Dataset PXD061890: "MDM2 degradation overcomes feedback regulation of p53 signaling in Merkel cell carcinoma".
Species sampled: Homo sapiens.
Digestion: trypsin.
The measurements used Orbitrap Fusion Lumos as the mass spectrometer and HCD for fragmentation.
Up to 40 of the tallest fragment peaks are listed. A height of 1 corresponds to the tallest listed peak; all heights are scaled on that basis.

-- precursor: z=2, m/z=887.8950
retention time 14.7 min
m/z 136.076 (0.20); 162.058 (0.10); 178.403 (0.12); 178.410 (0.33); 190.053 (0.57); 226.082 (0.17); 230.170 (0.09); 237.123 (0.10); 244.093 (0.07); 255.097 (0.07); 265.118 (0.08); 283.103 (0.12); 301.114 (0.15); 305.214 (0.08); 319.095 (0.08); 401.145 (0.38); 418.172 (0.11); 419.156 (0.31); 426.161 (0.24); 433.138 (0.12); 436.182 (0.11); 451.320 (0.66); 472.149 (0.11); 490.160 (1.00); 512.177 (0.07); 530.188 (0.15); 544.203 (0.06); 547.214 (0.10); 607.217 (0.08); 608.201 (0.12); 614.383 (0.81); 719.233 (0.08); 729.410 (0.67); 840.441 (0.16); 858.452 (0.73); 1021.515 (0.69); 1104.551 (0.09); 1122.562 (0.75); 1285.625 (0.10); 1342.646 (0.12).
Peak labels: {"y1": 451.32, "y2": 614.38, "y3": 729.41, "y4": 858.45, "y5": 1021.52, "y6": 1122.56, "y7": 1285.63, "y8": 1342.65, "b1": 190.05, "b2": 319.10, "b3": 433.14, "b4": 490.16, "y4-H2O": 840.44, "y6-H2O": 1104.55, "b2-CH4SO": 255.10, "b4-CH4SO": 426.16, "b4-H2O": 472.15, "a1": 162.06, "internal EN-H2O": 226.08, "internal YT-CO": 237.12, "internal EN": 244.09, "internal YT": 265.12, "internal ENG-H2O": 283.10, "internal ENG": 301.11, "internal NGYT": 436.18, "immonium Y": 136.08, "cleaved tag": 305.21}
Proposed sequence: (ac)-M(ox)ENGYTYEDYK(tmtpro)
Probability correct: 0.99
Calculated monoisotopic mass: 1773.7728 Da
Mass error: +1.5 ppm
Source protein: Purine nucleoside phosphorylase (PNP, P00491)
Position in protein: 1-11
Stretches of unproven order: none